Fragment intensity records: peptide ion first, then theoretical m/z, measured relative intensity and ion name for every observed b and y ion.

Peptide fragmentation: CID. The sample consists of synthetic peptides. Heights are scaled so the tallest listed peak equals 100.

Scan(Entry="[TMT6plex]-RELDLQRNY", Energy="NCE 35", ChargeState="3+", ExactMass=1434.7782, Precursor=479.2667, ions=[(182.0812, 1, "y1"), (193.6393, 2, "b1^2"), (258.1606, 6, "b2^2"), (314.7026, 3, "b3^2"), (372.2161, 100, "b4^2"), (428.7581, 5, "b5^2"), (452.2252, 3, "y3"), (492.7874, 7, "b6^2"), (570.8380, 2, "b7^2"), (580.2838, 6, "y4"), (627.8594, 1, "b8^2"), (628.3979, 3, "b3"), (693.3679, 32, "y5"), (808.3948, 2, "y6"), (921.4789, 1, "y7")])

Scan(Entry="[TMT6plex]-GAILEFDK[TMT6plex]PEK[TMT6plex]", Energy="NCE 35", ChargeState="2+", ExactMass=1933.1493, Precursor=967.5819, ions=[(287.1917, 2, "b1"), (358.2288, 13, "b2"), (376.2757, 18, "y1"), (471.3128, 25, "b3"), (505.3183, 4, "y2"), (537.8316, 1, "y5^2"), (584.3969, 27, "b4"), (602.3711, 38, "y3"), (611.3658, 8, "y6^2"), (666.9000, 8, "b8^2"), (675.8871, 4, "y7^2"), (713.4395, 35, "b5"), (715.4264, 2, "b9^2"), (732.4291, 4, "y8^2"), (779.9477, 8, "b10^2"), (788.9712, 9, "y9^2"), (824.4897, 5, "y10^2"), (860.5079, 13, "b6"), (959.6290, 87, "y4"), (975.5349, 100, "b7"), (1074.6559, 11, "y5"), (1221.7244, 22, "y6"), (1332.7927, 34, "b8"), (1350.7670, 15, "y7"), (1463.8510, 15, "y8"), (1558.8881, 11, "b10"), (1576.9351, 8, "y9"), (1647.9722, 1, "y10")])

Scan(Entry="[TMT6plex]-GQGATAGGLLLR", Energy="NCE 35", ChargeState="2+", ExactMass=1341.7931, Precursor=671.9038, ions=[(287.1917, 21, "b1"), (288.2030, 7, "y2"), (400.7531, 1, "y8^2"), (401.2871, 6, "y3"), (415.2502, 55, "b2"), (472.2717, 28, "b3"), (514.3712, 5, "y4"), (543.3088, 38, "b4"), (571.3926, 8, "y5"), (628.4141, 24, "y6"), (644.3565, 25, "b5"), (699.4512, 27, "y7"), (715.3936, 25, "b6"), (772.4151, 15, "b7"), (800.4988, 37, "y8"), (829.4365, 95, "b8"), (871.5359, 20, "y9"), (928.5574, 67, "y10"), (942.5206, 100, "b9"), (1055.6046, 77, "b10"), (1056.6160, 65, "y11"), (1168.6887, 50, "b11")])

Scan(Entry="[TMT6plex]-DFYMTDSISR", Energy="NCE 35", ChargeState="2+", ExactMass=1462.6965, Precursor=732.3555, ions=[(262.1510, 1, "y2"), (345.1971, 14, "b1"), (462.2671, 82, "y4"), (492.2656, 8, "b2"), (560.2606, 2, "y9^2"), (577.2940, 2, "y5"), (655.3289, 15, "b3"), (678.3417, 8, "y6"), (786.3694, 12, "b4"), (809.3822, 7, "y7"), (887.4171, 6, "b5"), (972.4455, 12, "y8"), (1002.4440, 100, "b6"), (1089.4761, 10, "b7"), (1119.5139, 22, "y9"), (1202.5601, 5, "b8"), (1289.5922, 7, "b9")])

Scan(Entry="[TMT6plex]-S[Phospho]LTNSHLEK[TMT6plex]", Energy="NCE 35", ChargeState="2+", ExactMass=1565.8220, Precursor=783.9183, ions=[(376.2757, 55, "y1"), (397.1686, 9, "b1"), (505.3183, 6, "y2"), (529.2956, 1, "y7^2"), (531.7628, 1, "b7^2"), (596.2841, 8, "b8^2"), (611.3003, 6, "b3"), (618.4024, 6, "y3"), (725.3433, 100, "b4"), (755.4613, 12, "y4"), (812.3752, 1, "b5"), (842.4933, 5, "y5"), (956.5363, 5, "y6"), (1057.5840, 6, "y7"), (1062.5182, 3, "b7"), (1170.6680, 11, "y8"), (1191.5608, 17, "b8")])

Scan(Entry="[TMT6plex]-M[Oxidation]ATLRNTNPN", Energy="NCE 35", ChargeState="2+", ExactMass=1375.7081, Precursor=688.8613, ions=[(230.1135, 29, "y2"), (344.1565, 3, "y3"), (358.1777, 3, "y6^2"), (377.2056, 10, "b1"), (409.7414, 5, "b5^2"), (414.7198, 3, "y7^2"), (445.2041, 8, "y4"), (448.2427, 8, "b2"), (465.2436, 3, "y8^2"), (466.7629, 6, "b6^2"), (517.2867, 6, "b7^2"), (549.2904, 8, "b3"), (559.2471, 13, "y5"), (574.3082, 100, "b8^2"), (622.8346, 61, "b9^2"), (662.3745, 29, "b4"), (715.3482, 10, "y6"), (818.4756, 6, "b5"), (828.4323, 19, "y7"), (929.4799, 13, "y8"), (932.5185, 3, "b6"), (1000.5170, 31, "y9"), (1033.5662, 10, "b7"), (1147.6091, 31, "b8")])

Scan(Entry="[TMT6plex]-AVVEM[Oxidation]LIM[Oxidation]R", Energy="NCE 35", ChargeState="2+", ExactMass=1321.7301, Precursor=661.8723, ions=[(301.2073, 62, "b1"), (322.1544, 6, "y2"), (400.2757, 44, "b2"), (412.7039, 5, "y6^2"), (435.2384, 11, "y3"), (499.3441, 39, "b3"), (511.7723, 1, "y8^2"), (548.3225, 10, "y4"), (628.3867, 100, "b4"), (695.3579, 37, "y5"), (775.4221, 20, "b5"), (824.4005, 31, "y6"), (888.5062, 40, "b6"), (923.4689, 51, "y7"), (1001.5903, 50, "b7"), (1022.5373, 34, "y8"), (1148.6256, 48, "b8")])

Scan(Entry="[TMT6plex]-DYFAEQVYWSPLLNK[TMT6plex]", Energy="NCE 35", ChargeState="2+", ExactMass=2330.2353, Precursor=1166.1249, ions=[(345.1971, 8, "b1"), (376.2757, 25, "y1"), (490.3187, 14, "y2"), (508.2605, 8, "b2"), (543.8291, 30, "y7^2"), (603.4027, 13, "y3"), (625.3608, 12, "y8^2"), (655.3289, 25, "b3"), (674.8950, 7, "y9^2"), (716.4868, 8, "y4"), (726.3660, 36, "b4"), (738.9243, 5, "y10^2"), (803.4456, 9, "y11^2"), (813.5396, 82, "y5"), (838.9641, 4, "y12^2"), (855.4086, 50, "b5"), (900.5716, 71, "y6"), (912.4983, 5, "y13^2"), (983.4672, 79, "b6"), (994.0300, 17, "y14^2"), (1082.5356, 100, "b7"), (1086.6509, 75, "y7"), (1245.5989, 66, "b8"), (1249.7142, 66, "y8"), (1348.7826, 22, "y9"), (1431.6782, 41, "b9"), (1476.8412, 16, "y10"), (1518.7102, 28, "b10"), (1605.8838, 5, "y11"), (1676.9209, 9, "y12"), (1728.8470, 5, "b12"), (1823.9894, 3, "y13"), (1841.9312, 8, "b13"), (1955.9741, 7, "b14"), (1987.0526, 3, "y14")])

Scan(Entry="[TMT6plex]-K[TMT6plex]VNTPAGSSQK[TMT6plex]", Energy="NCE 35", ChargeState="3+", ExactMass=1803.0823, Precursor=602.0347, ions=[(188.6415, 2, "y1^2"), (294.2177, 5, "b1^2"), (296.1868, 2, "y3^2"), (339.7028, 5, "y4^2"), (343.7519, 9, "b2^2"), (376.2757, 55, "y1"), (400.7733, 66, "b3^2"), (403.7321, 5, "y6^2"), (451.2972, 98, "b4^2"), (452.2585, 45, "y7^2"), (499.8236, 6, "b5^2"), (502.7823, 12, "y8^2"), (504.3343, 30, "y2"), (535.3422, 69, "b6^2"), (563.8528, 34, "b7^2"), (587.4281, 55, "b1"), (591.3663, 56, "y3"), (607.3689, 11, "b8^2"), (609.3380, 2, "y10^2"), (650.8849, 17, "b9^2"), (678.3984, 31, "y4"), (686.4965, 6, "b2"), (714.9142, 30, "b10^2"), (735.4199, 56, "y5"), (800.5394, 17, "b3"), (806.4570, 27, "y6"), (901.5871, 28, "b4"), (903.5097, 100, "y7"), (1004.5574, 16, "y8"), (1069.6770, 3, "b6"), (1118.6003, 8, "y9"), (1126.6985, 3, "b7"), (1213.7305, 2, "b8")])

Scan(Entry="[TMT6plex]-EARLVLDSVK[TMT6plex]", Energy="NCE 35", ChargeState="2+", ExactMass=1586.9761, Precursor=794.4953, ions=[(359.2128, 4, "b1"), (376.2757, 23, "y1"), (430.2499, 1, "b2"), (475.3441, 5, "y2"), (513.8109, 8, "b7^2"), (562.3762, 100, "y3"), (579.8740, 1, "y8^2"), (586.3510, 7, "b3"), (606.8611, 2, "b9^2"), (615.3926, 83, "y9^2"), (677.4031, 12, "y4"), (699.4351, 7, "b4"), (798.5035, 4, "b5"), (889.5556, 5, "y6"), (911.5876, 5, "b6"), (1002.6396, 9, "y7"), (1026.6145, 100, "b7"), (1113.6465, 5, "b8"), (1212.7150, 8, "b9"), (1229.7778, 3, "y9")])

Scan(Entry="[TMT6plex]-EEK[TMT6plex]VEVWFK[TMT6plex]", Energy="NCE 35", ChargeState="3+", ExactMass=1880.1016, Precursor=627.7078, ions=[(359.2128, 8, "b1"), (376.2757, 20, "y1"), (423.2603, 14, "b3^2"), (472.7945, 21, "b4^2"), (488.2554, 9, "b2"), (523.3442, 48, "y2"), (537.3158, 100, "b5^2"), (586.8500, 70, "b6^2"), (679.8896, 24, "b7^2"), (697.4340, 14, "y7^2"), (709.4235, 41, "y3"), (753.4238, 14, "b8^2"), (761.9553, 24, "y8^2"), (808.4919, 30, "y4"), (845.5133, 2, "b3"), (937.5345, 11, "y5"), (944.5817, 2, "b4"), (1036.6029, 5, "y6"), (1073.6243, 3, "b5"), (1172.6927, 5, "b6"), (1358.7720, 2, "b7")])

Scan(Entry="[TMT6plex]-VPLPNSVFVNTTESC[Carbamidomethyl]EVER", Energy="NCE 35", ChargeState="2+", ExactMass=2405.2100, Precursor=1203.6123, ions=[(403.2299, 5, "y3"), (426.2914, 7, "b2"), (532.2725, 3, "y4"), (539.3754, 41, "b3"), (636.4282, 3, "b4"), (692.3032, 7, "y5"), (750.4711, 8, "b5"), (779.3352, 71, "y6"), (837.5032, 15, "b6"), (908.3778, 46, "y7"), (934.4282, 73, "y16^2"), (936.5716, 27, "b7"), (990.9702, 3, "y17^2"), (1009.4255, 32, "y8"), (1039.4966, 65, "y18^2"), (1083.6400, 18, "b8"), (1110.4731, 35, "y9"), (1182.7084, 28, "b9"), (1224.5161, 78, "y10"), (1296.7513, 11, "b10"), (1323.5845, 53, "y11"), (1397.7991, 5, "b11"), (1470.6530, 100, "y12"), (1498.8467, 5, "b12"), (1569.7213, 18, "y13"), (1627.8893, 16, "b13"), (1656.7534, 24, "y14"), (1714.9213, 4, "b14"), (1770.7963, 4, "y15"), (1867.8491, 75, "y16"), (1874.9520, 2, "b15"), (1980.9331, 4, "y17")])

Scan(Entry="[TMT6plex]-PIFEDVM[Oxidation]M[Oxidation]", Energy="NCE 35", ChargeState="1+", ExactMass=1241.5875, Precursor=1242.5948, ions=[(412.1570, 4, "y3"), (440.3070, 8, "b2"), (587.3754, 12, "b3"), (716.4180, 25, "b4"), (803.2950, 5, "y6"), (831.4450, 100, "b5"), (930.5134, 77, "b6"), (1077.5488, 47, "b7")])

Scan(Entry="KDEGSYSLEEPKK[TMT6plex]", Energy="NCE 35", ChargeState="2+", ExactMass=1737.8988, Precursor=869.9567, ions=[(376.2757, 48, "y1"), (430.1932, 14, "b4"), (486.8000, 8, "y6^2"), (504.3707, 7, "y2"), (505.2273, 18, "b9^2"), (530.3160, 5, "y7^2"), (601.4235, 11, "y3"), (611.8477, 1, "y8^2"), (618.2750, 8, "b11^2"), (680.2886, 2, "b6"), (682.3224, 4, "b12^2"), (730.4661, 4, "y4"), (748.3957, 4, "y11^2"), (767.3206, 4, "b7"), (805.9092, 7, "y12^2"), (880.4047, 25, "b8"), (1009.4473, 29, "b9"), (1138.4899, 100, "b10"), (1235.5426, 7, "b11"), (1309.7201, 2, "y9"), (1363.6376, 6, "b12"), (1366.7416, 1, "y10")])